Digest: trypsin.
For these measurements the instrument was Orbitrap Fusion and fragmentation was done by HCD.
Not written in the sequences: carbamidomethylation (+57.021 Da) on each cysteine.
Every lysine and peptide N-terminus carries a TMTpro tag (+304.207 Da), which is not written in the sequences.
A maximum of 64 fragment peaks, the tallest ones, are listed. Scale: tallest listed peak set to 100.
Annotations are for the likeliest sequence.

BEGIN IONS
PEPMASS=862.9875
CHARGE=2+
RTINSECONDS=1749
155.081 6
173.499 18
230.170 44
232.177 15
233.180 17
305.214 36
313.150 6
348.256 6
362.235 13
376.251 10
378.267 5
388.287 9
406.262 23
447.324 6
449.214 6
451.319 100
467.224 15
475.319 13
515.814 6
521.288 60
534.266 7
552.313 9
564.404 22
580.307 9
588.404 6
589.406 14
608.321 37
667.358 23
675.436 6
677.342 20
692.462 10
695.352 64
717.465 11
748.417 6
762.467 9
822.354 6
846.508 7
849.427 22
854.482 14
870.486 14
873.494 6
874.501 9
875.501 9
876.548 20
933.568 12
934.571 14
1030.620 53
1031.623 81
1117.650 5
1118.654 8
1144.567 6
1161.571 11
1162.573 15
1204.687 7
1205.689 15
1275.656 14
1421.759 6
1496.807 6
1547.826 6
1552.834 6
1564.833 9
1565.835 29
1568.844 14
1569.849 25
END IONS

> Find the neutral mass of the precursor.
(m/z − 1.00728) × 2 = 1723.960 Da.

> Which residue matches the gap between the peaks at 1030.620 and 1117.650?
The separation is 87.030, consistent with serine (S) at residue mass 87.032.

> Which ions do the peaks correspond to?
451.319 = y1, 564.404 = y2, 692.462 = y3, 876.548 = y5, 933.568 = y6, 1030.620 = y7, 515.814 = y7^2, 1117.650 = y8, 1204.687 = y9, 406.262 = b1, 521.288 = b2, 608.321 = b3, 695.352 = b4, 849.427 = b6, 1161.571 = b9, 675.436 = y3-NH3, 762.467 = y4-NH3, 677.342 = b4-H2O, 378.267 = a1, 667.358 = a4, 155.081 = int PG, 313.150 = int PSQ, 467.224 = int PGPSQ, 580.307 = int PGPSQI, 305.214 = tag ion, 934.571 = y6 iso1

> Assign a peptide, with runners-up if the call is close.
TDSSPGPSQIK, probability 0.99

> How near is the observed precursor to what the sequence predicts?
Expected m/z 862.9874; deviation +0.2 ppm.

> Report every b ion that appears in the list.
b1, b2, b3, b4, b6 and b9.